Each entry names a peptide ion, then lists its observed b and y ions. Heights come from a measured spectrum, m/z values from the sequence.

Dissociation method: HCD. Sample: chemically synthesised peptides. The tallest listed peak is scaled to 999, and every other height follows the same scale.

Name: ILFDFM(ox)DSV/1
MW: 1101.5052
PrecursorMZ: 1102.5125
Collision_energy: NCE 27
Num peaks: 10
227.175 320 b2
467.181 689 y4
489.271 549 b4
614.249 809 y5
636.339 519 b5
729.276 260 y6
783.375 609 b6
876.344 999 y7
898.401 779 b7
985.434 430 b8

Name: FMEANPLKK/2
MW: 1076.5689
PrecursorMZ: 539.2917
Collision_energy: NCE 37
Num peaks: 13
147.113 190 y1
275.208 330 y2
279.116 280 b2
388.292 40 y3
400.237 20 y7++
408.159 80 b3
465.758 110 y8++
485.345 729 y4
593.239 20 b5
599.388 160 y5
670.425 450 y6
799.467 999 y7
930.508 380 y8

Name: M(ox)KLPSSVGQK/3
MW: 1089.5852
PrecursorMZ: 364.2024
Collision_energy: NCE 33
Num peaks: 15
147.113 430 y1
195.114 40 b3++
216.134 40 y4++
275.171 70 y2
276.138 380 b2
332.193 999 y3
351.693 30 y7++
389.222 769 b3
431.261 280 y4
486.274 20 b4
518.293 290 y5
573.307 30 b5
605.325 120 y6
660.339 70 b6
702.378 40 y7

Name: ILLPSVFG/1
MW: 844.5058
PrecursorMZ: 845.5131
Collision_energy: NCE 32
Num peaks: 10
223.108 170 y2
227.175 519 b2
322.176 120 y3
340.259 110 b3
409.208 40 y4
437.312 20 b4
506.261 999 y5
524.344 20 b5
619.345 160 y6
623.413 60 b6

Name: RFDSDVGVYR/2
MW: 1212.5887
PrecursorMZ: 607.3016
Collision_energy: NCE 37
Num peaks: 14
175.119 999 y1
338.182 80 y2
419.204 310 b3
494.272 100 y4
593.341 709 y5
621.263 529 b5
708.367 50 y6
720.331 60 b6
777.353 330 b7
795.400 240 y7
876.421 629 b8
910.427 150 y8
1039.484 80 b9
1057.495 240 y9

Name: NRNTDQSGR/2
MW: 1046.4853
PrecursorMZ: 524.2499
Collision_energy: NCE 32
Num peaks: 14
175.119 280 y1
232.140 40 y2
271.151 120 b2
319.172 60 y3
385.194 60 b3
447.231 929 y4
467.228 50 y8++
562.258 100 y5
601.269 999 b5
663.306 140 y6
729.327 160 b6
777.349 370 y7
816.359 80 b7
873.381 170 b8

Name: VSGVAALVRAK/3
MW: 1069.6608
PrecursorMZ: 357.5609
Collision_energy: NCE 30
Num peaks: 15
147.113 30 y1
187.108 90 b2
244.129 340 b3
293.705 60 y5++
329.224 110 y6++
364.742 200 y7++
374.251 90 y3
414.277 70 y8++
442.787 60 y9++
473.319 400 y4
486.303 120 y10++
586.404 529 y5
657.441 689 y6
728.478 999 y7
827.546 40 y8